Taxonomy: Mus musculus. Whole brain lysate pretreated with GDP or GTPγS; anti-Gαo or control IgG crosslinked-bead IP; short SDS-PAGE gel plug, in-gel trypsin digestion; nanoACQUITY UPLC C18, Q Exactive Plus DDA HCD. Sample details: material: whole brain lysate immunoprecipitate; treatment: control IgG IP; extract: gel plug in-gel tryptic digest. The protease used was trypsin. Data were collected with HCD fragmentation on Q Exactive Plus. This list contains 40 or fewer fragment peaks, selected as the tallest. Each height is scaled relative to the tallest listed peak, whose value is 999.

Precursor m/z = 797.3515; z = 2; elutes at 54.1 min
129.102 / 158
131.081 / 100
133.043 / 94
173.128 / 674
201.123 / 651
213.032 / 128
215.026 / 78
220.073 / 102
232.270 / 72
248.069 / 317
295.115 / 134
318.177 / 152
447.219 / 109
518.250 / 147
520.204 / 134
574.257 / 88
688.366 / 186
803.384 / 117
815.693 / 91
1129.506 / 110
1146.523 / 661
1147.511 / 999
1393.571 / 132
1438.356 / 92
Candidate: SISC(cam)PSC(cam)NGLAEGNK
Assignment confidence: 0.90
Chemical formula: C62H104N20O25S2; Theoretical neutral mass: 1592.6923 Da; Precursor mass error: -2.4 ppm; Taxon: Mus musculus; Neutral mass: 1592.688 Da; Order taken from the database: S1-I2, S3-C4, P5-N8, G9-L10, G13-K15
Ion assignments: 318.177 y3+, 447.219 y4+, 518.250 y5+, 688.366 y7+, 1146.523 y11+, 1393.571 y13+, 201.123 b2+, 129.102 y1-H2O+, 1129.506 y11-NH3+, 173.128 a2+, 220.073 internal-SC(cam)-CO, 248.069 internal-SC(cam), 133.043 imm C(cam)